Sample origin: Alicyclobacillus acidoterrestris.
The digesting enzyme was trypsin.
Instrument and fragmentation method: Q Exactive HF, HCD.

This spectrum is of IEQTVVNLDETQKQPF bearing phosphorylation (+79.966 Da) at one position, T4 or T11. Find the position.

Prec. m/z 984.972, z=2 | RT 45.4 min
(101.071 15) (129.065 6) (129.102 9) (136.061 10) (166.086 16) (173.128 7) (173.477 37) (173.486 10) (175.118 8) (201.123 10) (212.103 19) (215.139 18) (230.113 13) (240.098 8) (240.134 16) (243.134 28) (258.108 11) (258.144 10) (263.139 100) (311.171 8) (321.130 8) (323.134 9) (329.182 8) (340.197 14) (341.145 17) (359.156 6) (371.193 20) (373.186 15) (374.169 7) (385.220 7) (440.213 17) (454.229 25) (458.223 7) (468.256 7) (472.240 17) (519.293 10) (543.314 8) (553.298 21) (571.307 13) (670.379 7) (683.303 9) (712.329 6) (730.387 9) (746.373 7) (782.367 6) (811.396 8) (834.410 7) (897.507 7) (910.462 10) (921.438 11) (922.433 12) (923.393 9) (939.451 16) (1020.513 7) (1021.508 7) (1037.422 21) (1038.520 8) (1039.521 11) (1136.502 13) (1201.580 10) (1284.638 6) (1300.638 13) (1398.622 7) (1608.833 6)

What is seen for b4 at 472.240, b5 at 571.307 and y11 at 1398.622 fits T11 and does not fit T4. Position of the modification: T11. Written out: IEQTVVNLDET[Phospho]QKQPF.

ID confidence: 99%
What each peak is: 263.139 y2, 243.134 b2, 454.229 b4-H2O, 553.298 b5-H2O, 371.193 b3, 212.103 internal-QT-H2O, 215.139 a2, 341.145 internal-EQT-H2O, 472.240 b4, 166.086 y1, 373.186 y3-H2O, 101.071 imm Q, 230.113 internal-QT, 571.307 b5, 258.108 internal-EQ, 519.293 y4, 201.123 internal-TV, 1201.580 y10-H3PO4, 730.387 y6-H3PO4, 311.171 internal-QTV-H2O, 543.314 a5, 240.098 internal-EQ-H2O, 329.182 internal-QTV, 1398.622 y11, 374.169 y3-NH3, 670.379 b6, 458.223 internal-EQTV, 173.128 internal-TV-CO, 897.507 b8, 385.220 internal-QKQ, 359.156 internal-EQT, 1608.833 b14-H3PO4